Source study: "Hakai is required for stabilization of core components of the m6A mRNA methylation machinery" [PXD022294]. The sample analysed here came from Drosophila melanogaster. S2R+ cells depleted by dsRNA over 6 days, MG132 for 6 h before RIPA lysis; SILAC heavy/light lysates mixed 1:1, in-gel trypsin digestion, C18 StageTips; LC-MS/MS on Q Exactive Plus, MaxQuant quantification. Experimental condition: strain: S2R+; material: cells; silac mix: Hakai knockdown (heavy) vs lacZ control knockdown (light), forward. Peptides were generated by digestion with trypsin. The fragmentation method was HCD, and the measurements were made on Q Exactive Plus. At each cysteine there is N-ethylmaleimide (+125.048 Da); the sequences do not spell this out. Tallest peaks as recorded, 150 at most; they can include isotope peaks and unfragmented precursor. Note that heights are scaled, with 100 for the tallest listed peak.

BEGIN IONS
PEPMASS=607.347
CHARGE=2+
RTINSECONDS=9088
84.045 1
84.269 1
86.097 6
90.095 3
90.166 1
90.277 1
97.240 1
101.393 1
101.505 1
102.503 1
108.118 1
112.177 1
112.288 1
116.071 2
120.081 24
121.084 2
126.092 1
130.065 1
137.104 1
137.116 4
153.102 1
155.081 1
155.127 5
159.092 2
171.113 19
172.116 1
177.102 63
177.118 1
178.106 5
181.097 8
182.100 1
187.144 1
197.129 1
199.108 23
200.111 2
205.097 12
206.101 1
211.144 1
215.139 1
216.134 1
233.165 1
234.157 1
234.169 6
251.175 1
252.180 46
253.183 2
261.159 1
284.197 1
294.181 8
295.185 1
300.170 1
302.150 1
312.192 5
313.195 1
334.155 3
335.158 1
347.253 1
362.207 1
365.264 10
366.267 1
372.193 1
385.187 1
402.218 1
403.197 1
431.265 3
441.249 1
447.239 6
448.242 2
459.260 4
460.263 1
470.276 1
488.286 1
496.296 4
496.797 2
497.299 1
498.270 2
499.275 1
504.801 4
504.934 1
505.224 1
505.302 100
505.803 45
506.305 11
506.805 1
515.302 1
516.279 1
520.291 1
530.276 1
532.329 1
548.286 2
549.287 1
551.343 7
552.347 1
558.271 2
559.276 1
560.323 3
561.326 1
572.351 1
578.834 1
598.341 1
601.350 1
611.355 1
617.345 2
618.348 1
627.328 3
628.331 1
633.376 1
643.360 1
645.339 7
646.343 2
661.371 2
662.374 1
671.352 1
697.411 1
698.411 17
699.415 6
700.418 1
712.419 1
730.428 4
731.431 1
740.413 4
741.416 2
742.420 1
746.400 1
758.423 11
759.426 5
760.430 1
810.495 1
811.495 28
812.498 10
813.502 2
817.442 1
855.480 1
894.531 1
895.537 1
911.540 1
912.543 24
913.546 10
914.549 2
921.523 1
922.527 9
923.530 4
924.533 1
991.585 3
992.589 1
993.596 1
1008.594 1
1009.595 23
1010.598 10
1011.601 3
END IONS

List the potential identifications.
GFPTLFWLPK(+8) (confidence 99%)

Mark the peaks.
{"86.097": "L/I immonium", "120.081": "F immonium", "121.084": "F immonium iso1", "137.116": "y1-H2O", "155.127": "y1", "159.092": "W immonium", "171.113": "PT-CO internal", "172.116": "PT-CO internal iso1", "177.102": "a2", "178.106": "a2 iso1", "181.097": "PT-H2O internal", "182.100": "PT-H2O internal iso1", "187.144": "TL-CO internal", "197.129": "TL-H2O internal", "199.108": "PT internal", "200.111": "PT internal iso1", "205.097": "b2", "206.101": "b2 iso1", "211.144": "LP internal", "215.139": "TL internal", "233.165": "LF-CO internal", "234.169": "y2-H2O", "252.180": "y2", "253.183": "y2 iso1", "261.159": "LF internal", "294.181": "PTL-H2O internal", "295.185": "PTL-H2O internal iso1", "300.170": "WL internal", "302.150": "b3", "312.192": "PTL internal", "313.195": "PTL internal iso1", "334.155": "FW internal", "335.158": "FW internal iso1", "347.253": "y3-H2O", "362.207": "TLF internal", "365.264": "y3", "366.267": "y3 iso1", "385.187": "b4-H2O", "403.197": "b4", "447.239": "LFW internal", "448.242": "LFW internal iso1", "459.260": "FPTL internal", "460.263": "FPTL internal iso1", "488.286": "a5", "496.296": "y8-H2O 2+", "496.797": "y8-H2O 2+ iso1", "497.299": "y8-H2O 2+ iso2", "498.270": "b5-H2O", "499.275": "b5-H2O iso1", "505.302": "y8 2+", "505.803": "y8 2+ iso1", "506.305": "y8 2+ iso2", "506.805": "y8 2+ iso3", "516.279": "b5", "548.286": "TLFW internal", "549.287": "TLFW internal iso1", "551.343": "y4", "552.347": "y4 iso1", "560.323": "LFWL internal", "561.326": "LFWL internal iso1", "578.834": "y9 2+", "598.341": "parent-H2O 2+", "645.339": "b6-H2O", "646.343": "b6-H2O iso1", "698.411": "y5", "699.415": "y5 iso1", "700.418": "y5 iso2", "758.423": "PTLFWL internal", "759.426": "PTLFWL internal iso1", "760.430": "PTLFWL internal iso2", "811.495": "y6", "812.498": "y6 iso1", "813.502": "y6 iso2", "894.531": "y7-H2O", "895.537": "y7-H2O iso1", "912.543": "y7", "913.546": "y7 iso1", "914.549": "y7 iso2", "991.585": "y8-H2O", "992.589": "y8-H2O iso1", "993.596": "y8-H2O iso2", "1009.595": "y8", "1010.598": "y8 iso1", "1011.601": "y8 iso2"}